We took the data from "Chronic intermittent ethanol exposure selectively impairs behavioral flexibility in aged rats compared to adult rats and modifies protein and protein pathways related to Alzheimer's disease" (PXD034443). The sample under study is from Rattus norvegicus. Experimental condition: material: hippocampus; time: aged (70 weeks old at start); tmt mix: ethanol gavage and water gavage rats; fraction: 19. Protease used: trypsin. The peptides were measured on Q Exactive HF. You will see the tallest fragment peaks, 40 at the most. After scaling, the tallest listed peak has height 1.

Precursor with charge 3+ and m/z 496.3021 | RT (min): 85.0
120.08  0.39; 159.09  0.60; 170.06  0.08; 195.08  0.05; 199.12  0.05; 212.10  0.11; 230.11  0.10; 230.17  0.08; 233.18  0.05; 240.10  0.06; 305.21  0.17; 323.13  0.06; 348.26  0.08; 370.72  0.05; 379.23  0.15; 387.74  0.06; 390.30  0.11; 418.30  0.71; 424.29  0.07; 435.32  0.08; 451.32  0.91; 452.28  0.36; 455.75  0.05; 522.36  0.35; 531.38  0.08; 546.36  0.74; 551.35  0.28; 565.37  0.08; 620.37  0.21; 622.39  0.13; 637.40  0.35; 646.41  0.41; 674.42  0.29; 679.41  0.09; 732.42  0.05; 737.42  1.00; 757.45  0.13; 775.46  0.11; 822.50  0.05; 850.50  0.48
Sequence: [TMTpro]-FVADLWK[TMTpro]
Estimated probability: 99%
Not ruled out: n/a
Mods: a TMTpro tag on the N-terminus and a TMTpro tag on K7 | Chemical formula: C60[13C]14H113N11[15N]4O16 | Observed mass: 1485.884 Da | Order not shown by the fragments: none
Fragment ions:
120.08  F immonium
159.09  W immonium
305.21  tag ion
424.29  a1+
451.32  y1+
452.28  b1+
551.35  b2+
620.37  y2-NH3+
622.39  b3+
637.40  y2+
737.42  b4+
822.50  a5+
850.50  b5+